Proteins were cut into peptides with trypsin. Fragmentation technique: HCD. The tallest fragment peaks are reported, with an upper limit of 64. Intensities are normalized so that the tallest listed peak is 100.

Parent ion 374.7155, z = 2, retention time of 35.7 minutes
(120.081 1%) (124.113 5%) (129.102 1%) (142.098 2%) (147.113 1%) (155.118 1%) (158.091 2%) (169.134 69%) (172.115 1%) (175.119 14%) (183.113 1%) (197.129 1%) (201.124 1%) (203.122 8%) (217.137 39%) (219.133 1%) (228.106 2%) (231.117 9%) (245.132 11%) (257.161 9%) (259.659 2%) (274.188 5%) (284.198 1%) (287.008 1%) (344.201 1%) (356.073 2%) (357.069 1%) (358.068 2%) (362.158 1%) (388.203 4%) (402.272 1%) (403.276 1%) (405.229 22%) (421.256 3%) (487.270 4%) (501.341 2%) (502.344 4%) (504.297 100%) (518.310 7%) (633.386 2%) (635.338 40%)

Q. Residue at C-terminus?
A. Arginine (R).

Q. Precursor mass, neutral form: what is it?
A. (m/z − 1.00728) × 2 = 747.416 Da.

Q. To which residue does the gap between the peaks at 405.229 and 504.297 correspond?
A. Difference 99.068, in line with valine (V) (residue mass 99.068).

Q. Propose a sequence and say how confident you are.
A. LMVMVR (confident, 99%)

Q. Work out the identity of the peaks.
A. y1 (175.119), y2 (274.188), y3 (405.229), y4 (504.297), y5 (635.338), b2 (245.132), b3 (344.201), y1-NH3 (158.091), y2-NH3 (257.161), y3-NH3 (388.203), y4-NH3 (487.270), a2 (217.137), internal MV-CO (203.122), internal MV (231.117), internal MVM (362.158)

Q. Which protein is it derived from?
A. EH domain-containing protein 1 (EHD1, Q9H4M9), residues 393 to 398.